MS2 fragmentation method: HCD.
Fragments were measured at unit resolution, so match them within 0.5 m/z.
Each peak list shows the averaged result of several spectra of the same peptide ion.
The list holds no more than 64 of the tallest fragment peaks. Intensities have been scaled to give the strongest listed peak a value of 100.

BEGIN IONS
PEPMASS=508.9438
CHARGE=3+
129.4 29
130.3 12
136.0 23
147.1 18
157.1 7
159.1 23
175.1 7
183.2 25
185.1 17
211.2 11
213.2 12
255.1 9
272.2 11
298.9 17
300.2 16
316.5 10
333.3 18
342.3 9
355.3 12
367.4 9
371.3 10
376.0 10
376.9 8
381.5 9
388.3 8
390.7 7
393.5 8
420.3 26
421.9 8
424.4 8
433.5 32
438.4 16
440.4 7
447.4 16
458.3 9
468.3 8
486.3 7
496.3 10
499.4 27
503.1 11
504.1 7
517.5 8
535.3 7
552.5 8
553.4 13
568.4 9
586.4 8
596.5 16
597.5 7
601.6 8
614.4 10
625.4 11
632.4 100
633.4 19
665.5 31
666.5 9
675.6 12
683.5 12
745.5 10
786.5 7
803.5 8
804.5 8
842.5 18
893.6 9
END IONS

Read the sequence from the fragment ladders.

The neutral mass is 1523.810 Da for the 3+ precursor at m/z 508.9438.

y series, C-terminal residue first, counted from water plus a proton (19.018):
y1 147.1: +128.1 = K/Q
y2 333.3: +186.2 = W
y3 420.3: +87.0 = S
y4 535.3: +115.0 = D
y5 632.4: +97.1 = P
y6 745.5: +113.1 = L/I
y7 842.5: +97.0 = P
Intact peptide (MH+) less the final y ion: 682.3 = residues not identified by this step

With a proton (1.007) as the starting point, the b ladder from the N-terminus reads:
b2 272.2: +271.2 = tentatively D + R, order unknown
b3 371.3: +99.1 = V
b4 499.4: +128.1 = K/Q
b5 596.5: +97.1 = P
b6 683.5: +87.0 = S
b8 893.6: +210.1 = tentatively L/I + P, order unknown

Reading, N- to C-terminus: [271.2]V(K/Q)PSPLPDSW(K/Q) (unresolved stretches are given as masses). Read L as L or I.

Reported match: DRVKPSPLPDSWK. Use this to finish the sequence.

271.2: DR, 271.128 by calculation
Whole peptide: calculated 1523.810 Da, measured 1523.810.

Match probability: 0.99
Fragment annotation: 147.1 y1; 159.1 imm W; 272.2 b2; 298.9 b5^2+ or b8^3+; 333.3 y2; 342.3 b6^2+; 371.3 b3; 390.7 b7^2+; 420.3 y3; 421.9 y7^2+; 438.4 b8-H2O^2+; 447.4 b8^2+; 499.4 b4; 503.1 parent-H2O^3+; 535.3 y4; 553.4 b10^2+; 568.4 a5; 596.5 b5; 597.5 b5 13C; 614.4 y5-H2O; 632.4 y5; 633.4 y5 13C; 665.5 b6-H2O; 666.5 b6-H2O 13C; 683.5 b6; 745.5 y6; 842.5 y7; 893.6 b8